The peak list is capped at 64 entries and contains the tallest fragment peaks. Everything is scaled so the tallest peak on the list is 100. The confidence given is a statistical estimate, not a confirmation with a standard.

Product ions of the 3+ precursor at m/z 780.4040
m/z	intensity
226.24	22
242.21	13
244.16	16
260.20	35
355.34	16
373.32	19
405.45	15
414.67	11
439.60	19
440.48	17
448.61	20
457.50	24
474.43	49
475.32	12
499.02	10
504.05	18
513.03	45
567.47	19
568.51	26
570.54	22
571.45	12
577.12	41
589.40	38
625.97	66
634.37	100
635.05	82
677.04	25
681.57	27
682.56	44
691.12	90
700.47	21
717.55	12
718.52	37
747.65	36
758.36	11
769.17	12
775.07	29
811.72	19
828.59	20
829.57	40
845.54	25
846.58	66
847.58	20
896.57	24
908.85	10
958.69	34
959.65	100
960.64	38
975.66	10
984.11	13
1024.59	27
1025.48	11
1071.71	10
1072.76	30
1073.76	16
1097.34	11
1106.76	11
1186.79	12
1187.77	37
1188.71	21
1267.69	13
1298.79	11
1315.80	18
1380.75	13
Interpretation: KPFGHNQSQQDILQEN[+0.9840]TILK
How sure: strong
Close rivals: KPFGHNQSQQDILQ[+0.9840]ENTILK [very weak]
Molecular formula: C102H163N29O34 | Cleavages seen: 14 of 19
Identified fragments (first sequence):
226.24	22	b2
242.21	13	y2-H2O
244.16	16	unknown
260.20	35	y2
355.34	16	b3-H2O or y3-H2O
373.32	19	b3 or y3
405.45	15	b7(2+)
414.67	11	unknown
439.60	19	unknown
440.48	17	unknown
448.61	20	unknown
457.50	24	unknown
474.43	49	y4
475.32	12	y4+i
499.02	10	b13(3+)
504.05	18	unknown
513.03	45	b9(2+)
567.47	19	b5
568.51	26	unknown
570.54	22	unknown
571.45	12	unknown
577.12	41	b10(2+)
589.40	38	y5
625.97	66	unknown
634.37	100	b11(2+)
635.05	82	unknown
677.04	25	unknown
681.57	27	b6
682.56	44	unknown
691.12	90	b12(2+)
700.47	21	y6-H2O
717.55	12	unknown
718.52	37	y6
747.65	36	b13(2+)
758.36	11	unknown
769.17	12	unknown
775.07	29	unknown
811.72	19	b14(2+)
828.59	20	y7-H2O
829.57	40	y7-NH3 or y14(2+)
845.54	25	unknown
846.58	66	y7
847.58	20	y7+i
896.57	24	b8
908.85	10	unknown
958.69	34	unknown
959.65	100	y8
960.64	38	y8+i
975.66	10	unknown
984.11	13	y17(2+) or b17(2+)
1024.59	27	b9
1025.48	11	b9+i
1071.71	10	unknown
1072.76	30	y9
1073.76	16	y9+i
1097.34	11	b19(2+) or y19-H2O(2+)
1106.76	11	unknown
1186.79	12	unknown
1187.77	37	y10
1188.71	21	y10+i
1267.69	13	b11
1298.79	11	y11-NH3
1315.80	18	y11
1380.75	13	b12

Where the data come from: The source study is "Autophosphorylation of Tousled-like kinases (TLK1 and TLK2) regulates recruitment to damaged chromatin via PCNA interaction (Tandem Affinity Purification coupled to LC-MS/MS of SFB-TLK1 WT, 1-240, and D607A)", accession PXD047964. Organism: Homo sapiens. Sample details: strain: HEK293T; material: cells; treatment: tandem affinity purification with SFB-TLK1 bait; extract: streptavidin and S-protein affinity purified complexes. Proteins were cut into peptides with trypsin. Which instrument? Orbitrap Fusion Lumos. The fragment scans are low resolution (about ±0.5 m/z).